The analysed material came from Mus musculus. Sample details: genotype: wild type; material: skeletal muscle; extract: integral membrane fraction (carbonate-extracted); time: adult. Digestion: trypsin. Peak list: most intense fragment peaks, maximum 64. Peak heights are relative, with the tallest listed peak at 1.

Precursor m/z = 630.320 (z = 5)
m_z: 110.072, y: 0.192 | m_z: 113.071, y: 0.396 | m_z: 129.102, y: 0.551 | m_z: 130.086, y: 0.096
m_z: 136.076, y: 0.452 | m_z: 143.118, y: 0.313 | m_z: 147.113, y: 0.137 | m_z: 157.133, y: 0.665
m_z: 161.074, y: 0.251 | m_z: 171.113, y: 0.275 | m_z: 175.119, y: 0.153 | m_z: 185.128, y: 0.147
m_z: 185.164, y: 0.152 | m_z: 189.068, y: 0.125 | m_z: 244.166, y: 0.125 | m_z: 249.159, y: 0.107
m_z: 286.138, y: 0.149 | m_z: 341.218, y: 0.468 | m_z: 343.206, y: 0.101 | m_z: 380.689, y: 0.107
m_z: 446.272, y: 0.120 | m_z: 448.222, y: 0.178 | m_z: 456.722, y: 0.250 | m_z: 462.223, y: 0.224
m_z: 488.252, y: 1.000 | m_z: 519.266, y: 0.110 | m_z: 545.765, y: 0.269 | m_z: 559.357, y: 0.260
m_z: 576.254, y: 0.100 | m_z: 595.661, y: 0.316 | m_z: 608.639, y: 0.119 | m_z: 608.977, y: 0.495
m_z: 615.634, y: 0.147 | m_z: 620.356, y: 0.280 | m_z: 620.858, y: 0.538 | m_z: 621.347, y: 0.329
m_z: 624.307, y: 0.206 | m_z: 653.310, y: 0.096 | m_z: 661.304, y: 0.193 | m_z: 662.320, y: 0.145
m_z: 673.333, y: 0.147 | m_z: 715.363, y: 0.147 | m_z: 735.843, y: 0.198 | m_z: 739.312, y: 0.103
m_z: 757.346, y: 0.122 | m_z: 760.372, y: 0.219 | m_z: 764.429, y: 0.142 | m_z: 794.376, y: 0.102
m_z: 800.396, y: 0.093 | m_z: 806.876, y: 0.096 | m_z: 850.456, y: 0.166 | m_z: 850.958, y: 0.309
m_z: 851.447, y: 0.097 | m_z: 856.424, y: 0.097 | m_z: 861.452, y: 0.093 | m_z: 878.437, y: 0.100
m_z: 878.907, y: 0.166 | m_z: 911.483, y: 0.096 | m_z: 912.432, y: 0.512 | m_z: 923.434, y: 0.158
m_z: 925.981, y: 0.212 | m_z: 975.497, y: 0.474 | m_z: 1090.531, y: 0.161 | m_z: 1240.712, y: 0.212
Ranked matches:
#1 ALSDHHVYLEGTLLKPNM[Oxidation]VTPGHAC[Propionamide]TQK: very low, 30%
Precursor neutral mass: 3146.564 Da
Annotated peaks: 110.072 = H immonium, 129.102 = y1-H2O, 130.086 = y1-NH3, 136.076 = Y immonium, 147.113 = y1, 157.133 = a2, 185.128 = b2, 244.166 = a3, 380.689 = b7^2+, 456.722 = y8^2+, 462.223 = b8^2+, 608.977 = y16^3+, 653.310 = b12-H2O^2+, 661.304 = b6, 662.320 = b12^2+, 735.843 = y13^2+, 760.372 = b7, 856.424 = y15^2+, 912.432 = y8, 923.434 = b8